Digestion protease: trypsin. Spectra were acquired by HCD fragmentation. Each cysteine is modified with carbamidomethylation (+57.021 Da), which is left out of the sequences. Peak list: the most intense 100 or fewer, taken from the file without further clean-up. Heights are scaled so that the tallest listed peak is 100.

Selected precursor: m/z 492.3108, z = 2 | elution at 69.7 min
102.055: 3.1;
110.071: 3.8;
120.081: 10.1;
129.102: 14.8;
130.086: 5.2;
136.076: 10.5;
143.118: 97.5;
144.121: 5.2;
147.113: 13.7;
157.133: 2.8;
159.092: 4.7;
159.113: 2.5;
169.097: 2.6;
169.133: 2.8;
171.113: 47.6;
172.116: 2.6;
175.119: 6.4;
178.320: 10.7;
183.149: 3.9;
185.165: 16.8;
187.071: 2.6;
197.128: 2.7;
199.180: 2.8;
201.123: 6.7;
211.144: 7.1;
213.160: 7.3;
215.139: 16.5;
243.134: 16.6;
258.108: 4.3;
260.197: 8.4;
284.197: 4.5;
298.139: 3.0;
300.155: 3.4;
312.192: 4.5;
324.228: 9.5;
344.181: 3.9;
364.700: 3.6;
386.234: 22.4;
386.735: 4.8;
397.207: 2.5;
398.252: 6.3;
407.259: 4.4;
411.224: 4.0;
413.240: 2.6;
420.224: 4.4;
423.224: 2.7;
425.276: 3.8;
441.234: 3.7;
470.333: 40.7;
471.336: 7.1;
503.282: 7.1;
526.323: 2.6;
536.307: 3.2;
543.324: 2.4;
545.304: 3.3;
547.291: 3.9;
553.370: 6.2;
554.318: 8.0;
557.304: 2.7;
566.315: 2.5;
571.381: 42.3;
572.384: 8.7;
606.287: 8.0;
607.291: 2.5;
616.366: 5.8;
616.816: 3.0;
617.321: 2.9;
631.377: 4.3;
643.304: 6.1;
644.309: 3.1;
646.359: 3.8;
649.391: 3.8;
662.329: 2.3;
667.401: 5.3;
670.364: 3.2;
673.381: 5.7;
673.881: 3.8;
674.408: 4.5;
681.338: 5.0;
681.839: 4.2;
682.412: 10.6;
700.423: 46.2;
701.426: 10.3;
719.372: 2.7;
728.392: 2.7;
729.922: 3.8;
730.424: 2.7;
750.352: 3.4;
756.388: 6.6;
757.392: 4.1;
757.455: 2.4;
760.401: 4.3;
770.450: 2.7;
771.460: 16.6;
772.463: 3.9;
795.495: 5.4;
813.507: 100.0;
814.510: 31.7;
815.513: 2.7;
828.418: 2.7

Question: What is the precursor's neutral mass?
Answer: 982.607 Da, found by subtracting 1.00728 from the m/z and multiplying the difference by 2.

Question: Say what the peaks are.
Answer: 102.055 Imm-E, 129.102 y1-H2O, 130.086 y1-NH3, 143.118 a2, 144.121 a2 iso1, 147.113 y1, 171.113 b2, 172.116 b2 iso1, 183.149 int PL-CO, 185.165 int VL-CO, 211.144 int PL, 213.160 int VL, 215.139 int LE-CO, 243.134 int LE, 260.197 y2, 284.197 b3, 312.192 int TPL, 324.228 int PLL, 344.181 int LET, 398.252 y7-H2O^2, 407.259 y7^2, 413.240 b4, 425.276 int TPLL, 441.234 int LETP, 470.333 y4, 471.336 y4 iso1, 553.370 y5-H2O, 571.381 y5, 572.384 y5 iso1, 682.412 y6-H2O, 700.423 y6, 701.426 y6 iso1, 795.495 y7-H2O, 813.507 y7, 814.510 y7 iso1, 815.513 y7 iso2

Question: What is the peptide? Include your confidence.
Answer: AVLETPLLK (confidence 0.99)

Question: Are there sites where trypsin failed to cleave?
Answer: None were missed.

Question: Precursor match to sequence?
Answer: The calculated m/z equals 492.3104; accordingly, the error equals +0.8 ppm.

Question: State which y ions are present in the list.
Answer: y1, y2, y4, y5, y6 and y7.